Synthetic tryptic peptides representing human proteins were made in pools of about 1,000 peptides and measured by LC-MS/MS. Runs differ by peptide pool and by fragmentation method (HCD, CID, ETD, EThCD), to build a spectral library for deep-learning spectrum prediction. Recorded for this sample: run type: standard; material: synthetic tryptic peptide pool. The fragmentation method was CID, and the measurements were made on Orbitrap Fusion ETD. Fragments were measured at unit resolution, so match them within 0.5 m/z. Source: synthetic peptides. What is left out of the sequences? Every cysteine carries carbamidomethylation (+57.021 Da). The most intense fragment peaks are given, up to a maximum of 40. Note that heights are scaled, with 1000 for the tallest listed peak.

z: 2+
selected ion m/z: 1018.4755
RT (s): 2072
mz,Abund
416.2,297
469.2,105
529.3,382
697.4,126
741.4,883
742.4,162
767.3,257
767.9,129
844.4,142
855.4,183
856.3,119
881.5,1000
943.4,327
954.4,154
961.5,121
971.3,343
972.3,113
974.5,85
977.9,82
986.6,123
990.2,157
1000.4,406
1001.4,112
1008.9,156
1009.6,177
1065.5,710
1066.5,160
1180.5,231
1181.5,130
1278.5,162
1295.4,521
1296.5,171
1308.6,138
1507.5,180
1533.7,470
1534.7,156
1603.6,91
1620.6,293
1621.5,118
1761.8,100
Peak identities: 881.5: y17++; 741.4: y7; 1065.5: y10; 1295.4: b12; 1533.7: y15; 529.3: y5; 971.3: b9; 416.2: y4; 1620.6: b15; 767.3: b7-H2O or y15++; 1180.5: y11; 855.4: y8; 1507.5: b14; 1009.6: p-H2O++; 1296.5: b12 iso1; 1278.5: b12-NH3; 742.4: y7 iso1; 1066.5: y10 iso1; 1534.7: y15 iso1; 1308.6: y13; 961.5: y18++; 1621.5: b15 iso1; 972.3: b9 iso1; 1761.8: y17; 1603.6: b15-NH3
Sequence: NCPMPQGADPLNPDLPSGR
Match probability: 99%
PTMs: only the fixed ones
Elemental formula: C84H134N26O29S2
Precursor error: +5.5 ppm
Intensity explained: 76%
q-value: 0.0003